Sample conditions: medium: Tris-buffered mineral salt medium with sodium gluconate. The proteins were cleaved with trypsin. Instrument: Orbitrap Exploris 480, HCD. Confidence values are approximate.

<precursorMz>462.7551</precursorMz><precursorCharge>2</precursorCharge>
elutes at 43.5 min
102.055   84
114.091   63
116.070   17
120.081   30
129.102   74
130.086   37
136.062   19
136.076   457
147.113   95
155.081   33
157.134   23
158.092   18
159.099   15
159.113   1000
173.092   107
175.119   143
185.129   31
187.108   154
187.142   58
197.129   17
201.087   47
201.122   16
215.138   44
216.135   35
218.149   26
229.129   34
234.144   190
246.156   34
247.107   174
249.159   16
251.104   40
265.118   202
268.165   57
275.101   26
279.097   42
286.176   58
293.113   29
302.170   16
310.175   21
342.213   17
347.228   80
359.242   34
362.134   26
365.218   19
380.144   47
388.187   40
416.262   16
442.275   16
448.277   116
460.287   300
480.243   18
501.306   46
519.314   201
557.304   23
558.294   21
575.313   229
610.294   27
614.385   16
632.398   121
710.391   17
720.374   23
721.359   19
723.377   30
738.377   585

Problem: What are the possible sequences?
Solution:
#1 EYLATLSK [0.99]

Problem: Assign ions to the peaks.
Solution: [(147.113, "y1"), (234.144, "y2"), (347.228, "y3"), (448.277, "y4"), (519.314, "y5"), (632.398, "y6"), (293.113, "b2"), (129.102, "y1-H2O"), (130.086, "y1-NH3"), (216.135, "y2-H2O"), (501.306, "y5-H2O"), (614.385, "y6-H2O"), (275.101, "b2-H2O"), (388.187, "b3-H2O"), (102.055, "a1"), (265.118, "a2"), (268.165, "LAT-H2O internal"), (286.176, "LAT internal"), (302.170, "TLS internal"), (136.076, "imm Y")]

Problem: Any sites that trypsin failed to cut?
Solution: It has none.

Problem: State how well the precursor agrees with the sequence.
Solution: Compared with the calculated m/z (462.7555), the error amounts to -0.8 ppm.